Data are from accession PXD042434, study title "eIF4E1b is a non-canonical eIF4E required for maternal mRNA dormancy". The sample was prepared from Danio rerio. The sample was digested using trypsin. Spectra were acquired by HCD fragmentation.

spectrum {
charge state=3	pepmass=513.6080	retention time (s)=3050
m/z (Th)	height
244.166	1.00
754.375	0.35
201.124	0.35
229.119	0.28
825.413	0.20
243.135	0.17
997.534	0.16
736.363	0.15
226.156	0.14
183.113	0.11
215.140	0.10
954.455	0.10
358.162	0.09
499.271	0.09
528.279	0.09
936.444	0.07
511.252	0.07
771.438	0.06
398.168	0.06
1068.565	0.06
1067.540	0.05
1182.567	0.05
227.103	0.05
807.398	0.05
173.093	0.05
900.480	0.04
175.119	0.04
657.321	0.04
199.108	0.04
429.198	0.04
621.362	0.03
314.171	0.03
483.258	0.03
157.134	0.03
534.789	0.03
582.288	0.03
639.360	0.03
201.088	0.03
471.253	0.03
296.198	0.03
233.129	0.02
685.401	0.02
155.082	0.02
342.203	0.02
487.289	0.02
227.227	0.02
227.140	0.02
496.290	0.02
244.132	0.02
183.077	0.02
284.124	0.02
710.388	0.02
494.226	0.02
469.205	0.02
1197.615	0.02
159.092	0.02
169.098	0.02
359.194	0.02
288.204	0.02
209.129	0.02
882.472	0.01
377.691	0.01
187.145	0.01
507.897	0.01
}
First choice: LDIEAPEGNIKDPK
Certainty: secure
Modifications: none | Calculated monoisotopic mass: 1537.7988 Da | Error: +2.2 ppm | Intensity explained: 65% | Bonds covered: 9 of 13 | Source protein: AHNAK nucleoprotein (ahnak, F1QZ50) | Order not fixed by the main ion series: L1-D2, G8-I10, P13-K14
Peak annotations: 169.098 = AP internal, 173.093 = EA-CO internal, 183.077 = EA-H2O internal, 199.108 = PE-CO internal, 201.088 = EA internal, 201.124 = a2, 215.140 = IE-CO internal, 226.156 = y2-H2O, 227.103 = PE internal, 227.140 = y2-NH3, 229.119 = b2, 243.135 = IE internal, 244.132 = KD internal, 244.166 = y2, 284.124 = PEG internal, 314.171 = IEA internal, 342.203 = b3, 358.162 = DIE internal, 359.194 = y3, 398.168 = PEGN internal, 429.198 = DIEA internal, 487.289 = y4, 499.271 = y9++, 511.252 = PEGNI internal, 534.789 = y10++, 771.438 = y7, 807.398 = b8-H2O, 882.472 = y8-H2O, 900.480 = y8, 997.534 = y9, 1068.565 = y10, 1197.615 = y11